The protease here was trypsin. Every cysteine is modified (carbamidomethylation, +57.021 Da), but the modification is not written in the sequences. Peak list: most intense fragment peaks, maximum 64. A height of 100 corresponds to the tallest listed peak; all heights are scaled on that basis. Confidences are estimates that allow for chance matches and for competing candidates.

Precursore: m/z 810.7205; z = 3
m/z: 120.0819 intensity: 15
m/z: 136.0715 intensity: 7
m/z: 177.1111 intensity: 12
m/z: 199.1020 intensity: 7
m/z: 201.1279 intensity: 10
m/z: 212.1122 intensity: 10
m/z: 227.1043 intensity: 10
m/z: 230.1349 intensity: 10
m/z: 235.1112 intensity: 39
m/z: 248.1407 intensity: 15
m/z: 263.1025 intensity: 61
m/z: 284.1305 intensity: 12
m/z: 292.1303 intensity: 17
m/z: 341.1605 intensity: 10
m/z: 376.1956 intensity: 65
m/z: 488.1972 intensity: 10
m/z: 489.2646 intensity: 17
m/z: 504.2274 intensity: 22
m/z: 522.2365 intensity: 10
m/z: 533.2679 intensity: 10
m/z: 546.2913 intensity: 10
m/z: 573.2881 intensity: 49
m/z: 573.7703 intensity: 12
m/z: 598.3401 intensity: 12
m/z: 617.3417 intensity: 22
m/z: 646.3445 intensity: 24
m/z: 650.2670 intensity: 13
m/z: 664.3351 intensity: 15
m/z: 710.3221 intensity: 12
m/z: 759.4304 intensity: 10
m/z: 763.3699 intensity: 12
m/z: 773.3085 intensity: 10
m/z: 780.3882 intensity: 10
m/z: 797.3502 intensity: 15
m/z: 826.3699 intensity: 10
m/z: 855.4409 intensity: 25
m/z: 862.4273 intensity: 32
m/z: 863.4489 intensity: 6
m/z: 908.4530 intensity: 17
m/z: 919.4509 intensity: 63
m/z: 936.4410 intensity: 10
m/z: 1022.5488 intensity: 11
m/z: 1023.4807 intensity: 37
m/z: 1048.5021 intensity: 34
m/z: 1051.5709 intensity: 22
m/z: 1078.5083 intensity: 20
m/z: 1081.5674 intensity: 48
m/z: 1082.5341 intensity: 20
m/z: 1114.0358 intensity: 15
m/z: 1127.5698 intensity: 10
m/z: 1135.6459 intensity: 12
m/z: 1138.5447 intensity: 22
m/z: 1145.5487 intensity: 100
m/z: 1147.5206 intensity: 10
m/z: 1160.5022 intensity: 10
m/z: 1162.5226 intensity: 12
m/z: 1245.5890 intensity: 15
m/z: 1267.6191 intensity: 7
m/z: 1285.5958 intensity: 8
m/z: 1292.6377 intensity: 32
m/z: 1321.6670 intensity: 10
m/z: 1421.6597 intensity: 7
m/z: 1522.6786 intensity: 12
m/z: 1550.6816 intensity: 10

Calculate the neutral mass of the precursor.
2429.140 Da, obtained as 3 × (m/z − 1.00728).

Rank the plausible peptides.
DFLLGAYQTEFPEGPTEQLM[Oxidation]K
Confidence: 99%

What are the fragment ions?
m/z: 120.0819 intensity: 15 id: imm(F)
m/z: 136.0715 intensity: 7 id: none
m/z: 177.1111 intensity: 12 id: none
m/z: 199.1020 intensity: 7 id: none
m/z: 201.1279 intensity: 10 id: none
m/z: 212.1122 intensity: 10 id: none
m/z: 227.1043 intensity: 10 id: PE internal
m/z: 230.1349 intensity: 10 id: none
m/z: 235.1112 intensity: 39 id: a2
m/z: 248.1407 intensity: 15 id: none
m/z: 263.1025 intensity: 61 id: b2
m/z: 284.1305 intensity: 12 id: none
m/z: 292.1303 intensity: 17 id: YQ internal
m/z: 341.1605 intensity: 10 id: none
m/z: 376.1956 intensity: 65 id: none
m/z: 488.1972 intensity: 10 id: none
m/z: 489.2646 intensity: 17 id: b4
m/z: 504.2274 intensity: 22 id: none
m/z: 522.2365 intensity: 10 id: none
m/z: 533.2679 intensity: 10 id: none
m/z: 546.2913 intensity: 10 id: b5
m/z: 573.2881 intensity: 49 id: y10++
m/z: 573.7703 intensity: 12 id: none
m/z: 598.3401 intensity: 12 id: none
m/z: 617.3417 intensity: 22 id: b6
m/z: 646.3445 intensity: 24 id: none
m/z: 650.2670 intensity: 13 id: none
m/z: 664.3351 intensity: 15 id: y5
m/z: 710.3221 intensity: 12 id: none
m/z: 759.4304 intensity: 10 id: none
m/z: 763.3699 intensity: 12 id: none
m/z: 773.3085 intensity: 10 id: none
m/z: 780.3882 intensity: 10 id: b7
m/z: 797.3502 intensity: 15 id: none
m/z: 826.3699 intensity: 10 id: none
m/z: 855.4409 intensity: 25 id: none
m/z: 862.4273 intensity: 32 id: y7
m/z: 863.4489 intensity: 6 id: none
m/z: 908.4530 intensity: 17 id: b8
m/z: 919.4509 intensity: 63 id: y8
m/z: 936.4410 intensity: 10 id: none
m/z: 1022.5488 intensity: 11 id: none
m/z: 1023.4807 intensity: 37 id: none
m/z: 1048.5021 intensity: 34 id: y9
m/z: 1051.5709 intensity: 22 id: none
m/z: 1078.5083 intensity: 20 id: none
m/z: 1081.5674 intensity: 48 id: none
m/z: 1082.5341 intensity: 20 id: none
m/z: 1114.0358 intensity: 15 id: none
m/z: 1127.5698 intensity: 10 id: none
m/z: 1135.6459 intensity: 12 id: none
m/z: 1138.5447 intensity: 22 id: b10
m/z: 1145.5487 intensity: 100 id: y10
m/z: 1147.5206 intensity: 10 id: none
m/z: 1160.5022 intensity: 10 id: none
m/z: 1162.5226 intensity: 12 id: none
m/z: 1245.5890 intensity: 15 id: none
m/z: 1267.6191 intensity: 7 id: b11-H2O
m/z: 1285.5958 intensity: 8 id: b11
m/z: 1292.6377 intensity: 32 id: y11
m/z: 1321.6670 intensity: 10 id: none
m/z: 1421.6597 intensity: 7 id: y12
m/z: 1522.6786 intensity: 12 id: none
m/z: 1550.6816 intensity: 10 id: none

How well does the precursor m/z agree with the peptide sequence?
The m/z calculates to 810.7226, so the error is -2.6 ppm.

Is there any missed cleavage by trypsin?
Count: 0.

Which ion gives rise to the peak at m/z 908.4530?
Assignment for m/z 908.4530: b8, i.e. the first 8 residues (DFLLGAYQ), charge 1+.

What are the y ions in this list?
y5, y7, y8, y9, y10, y11 and y12.